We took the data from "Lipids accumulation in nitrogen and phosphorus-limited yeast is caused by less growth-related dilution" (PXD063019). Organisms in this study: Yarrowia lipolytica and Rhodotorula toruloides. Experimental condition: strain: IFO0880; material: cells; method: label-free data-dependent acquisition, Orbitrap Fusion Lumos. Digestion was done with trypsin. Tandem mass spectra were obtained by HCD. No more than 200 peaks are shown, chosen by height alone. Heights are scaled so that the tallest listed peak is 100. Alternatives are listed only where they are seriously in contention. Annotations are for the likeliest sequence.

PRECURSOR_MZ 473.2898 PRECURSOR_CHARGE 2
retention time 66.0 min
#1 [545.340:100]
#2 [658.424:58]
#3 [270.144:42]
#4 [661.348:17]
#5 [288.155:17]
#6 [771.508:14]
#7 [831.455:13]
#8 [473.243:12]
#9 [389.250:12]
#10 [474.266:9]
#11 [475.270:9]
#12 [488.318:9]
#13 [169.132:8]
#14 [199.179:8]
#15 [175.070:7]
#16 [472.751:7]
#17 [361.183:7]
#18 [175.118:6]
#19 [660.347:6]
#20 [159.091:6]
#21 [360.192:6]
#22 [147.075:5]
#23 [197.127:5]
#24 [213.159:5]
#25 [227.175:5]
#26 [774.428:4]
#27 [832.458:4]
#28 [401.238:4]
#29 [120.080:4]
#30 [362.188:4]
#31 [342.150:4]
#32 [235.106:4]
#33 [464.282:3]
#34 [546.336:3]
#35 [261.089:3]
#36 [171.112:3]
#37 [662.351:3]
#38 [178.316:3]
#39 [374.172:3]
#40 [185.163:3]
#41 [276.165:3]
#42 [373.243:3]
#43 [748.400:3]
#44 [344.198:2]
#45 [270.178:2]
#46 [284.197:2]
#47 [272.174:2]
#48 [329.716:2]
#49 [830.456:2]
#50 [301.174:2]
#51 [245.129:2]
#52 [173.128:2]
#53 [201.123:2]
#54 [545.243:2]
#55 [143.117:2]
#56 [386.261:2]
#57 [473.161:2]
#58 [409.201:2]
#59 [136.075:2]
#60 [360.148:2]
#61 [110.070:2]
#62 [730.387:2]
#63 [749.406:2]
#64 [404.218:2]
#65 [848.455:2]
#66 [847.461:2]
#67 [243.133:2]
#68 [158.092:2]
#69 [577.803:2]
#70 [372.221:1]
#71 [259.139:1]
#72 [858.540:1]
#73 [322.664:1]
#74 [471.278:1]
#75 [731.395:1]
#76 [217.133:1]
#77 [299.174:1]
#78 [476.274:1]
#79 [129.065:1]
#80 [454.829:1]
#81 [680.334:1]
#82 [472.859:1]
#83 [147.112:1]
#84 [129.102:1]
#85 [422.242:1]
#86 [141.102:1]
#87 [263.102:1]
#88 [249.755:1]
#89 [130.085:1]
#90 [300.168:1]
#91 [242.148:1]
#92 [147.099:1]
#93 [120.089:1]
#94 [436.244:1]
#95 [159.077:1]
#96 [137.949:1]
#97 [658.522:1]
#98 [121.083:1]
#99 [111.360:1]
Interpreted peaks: 175.12 -> y1 | 276.17 -> y2 | 389.25 -> y3 | 488.32 -> y4 | 545.34 -> y5 | 658.42 -> y6 | 329.72 -> y6²⁺ | 771.51 -> y7 | 386.26 -> y7²⁺ | 858.54 -> y8 | 175.07 -> b2 | 288.16 -> b3 | 401.24 -> b4 | 158.09 -> y1-NH3 | 259.14 -> y2-NH3 | 372.22 -> y3-NH3 | 270.14 -> b3-H2O | 147.08 -> a2 | 373.24 -> a4 | 464.28 -> prec-H2O²⁺ | 143.12 -> internal LG-CO | 171.11 -> internal LG | 173.13 -> internal SL-CO | 185.16 -> internal VL-CO | 199.18 -> internal LL-CO | 201.12 -> internal SL | 213.16 -> internal VL | 227.18 -> internal LL | 284.20 -> internal LLG
Possible sequences: {"SSLLGVLTR": "99%"}
Matched intensity: 60% | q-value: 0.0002 | Neutral mass: 944.565 Da | Residues whose order the peaks leave open: none